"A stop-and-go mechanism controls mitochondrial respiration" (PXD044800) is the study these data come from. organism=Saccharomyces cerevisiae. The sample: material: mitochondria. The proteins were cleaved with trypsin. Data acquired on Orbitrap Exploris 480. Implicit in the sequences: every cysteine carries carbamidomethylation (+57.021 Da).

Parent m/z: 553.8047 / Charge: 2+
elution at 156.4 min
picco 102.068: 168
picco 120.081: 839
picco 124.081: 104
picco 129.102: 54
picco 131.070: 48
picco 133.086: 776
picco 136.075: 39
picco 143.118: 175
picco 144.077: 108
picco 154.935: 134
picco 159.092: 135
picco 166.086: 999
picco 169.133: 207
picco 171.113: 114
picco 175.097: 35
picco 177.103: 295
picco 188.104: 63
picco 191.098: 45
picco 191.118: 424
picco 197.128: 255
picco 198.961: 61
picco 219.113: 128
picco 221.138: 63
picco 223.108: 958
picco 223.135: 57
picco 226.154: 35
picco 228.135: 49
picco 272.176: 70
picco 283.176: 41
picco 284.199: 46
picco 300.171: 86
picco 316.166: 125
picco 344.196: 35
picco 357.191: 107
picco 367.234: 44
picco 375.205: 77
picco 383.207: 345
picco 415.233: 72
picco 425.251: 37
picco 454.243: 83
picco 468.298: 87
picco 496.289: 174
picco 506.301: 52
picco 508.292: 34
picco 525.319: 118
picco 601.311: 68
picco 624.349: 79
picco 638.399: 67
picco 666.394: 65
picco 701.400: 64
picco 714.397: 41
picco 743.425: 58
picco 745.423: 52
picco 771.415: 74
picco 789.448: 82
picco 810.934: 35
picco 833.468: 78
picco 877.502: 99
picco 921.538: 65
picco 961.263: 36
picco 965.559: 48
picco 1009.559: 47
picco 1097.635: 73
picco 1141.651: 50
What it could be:
1. AFPVWLGIGF 0.99
Chemical formula: C58H79N11O11
Calculated monoisotopic mass: 1105.5961 Da
Error: -1.1 ppm
Matched intensity: 63%
Cleavages seen: 8 of 9
Precursor neutral mass: 1105.595 Da
Fragment matches: 120.08 imm. F, 143.12 int(LG-CO), 159.09 imm. W, 166.09 y1, 169.13 int(PV-CO), 171.11 int(LG), 191.12 a2, 197.13 int(PV), 219.11 b2, 223.11 y2, 228.14 int(GIG), 272.18 int(WL-CO), 284.20 int(LGI), 300.17 int(WL), 316.17 b3, 344.20 int(FPV), 357.19 int(WLG), 375.21 y4-H2O, 383.21 int(PVW), 415.23 b4, 496.29 int(PVWL), 506.30 y5, 601.31 b5, 666.39 int(PVWLGI), 714.40 b6, 743.43 a7, 771.42 b7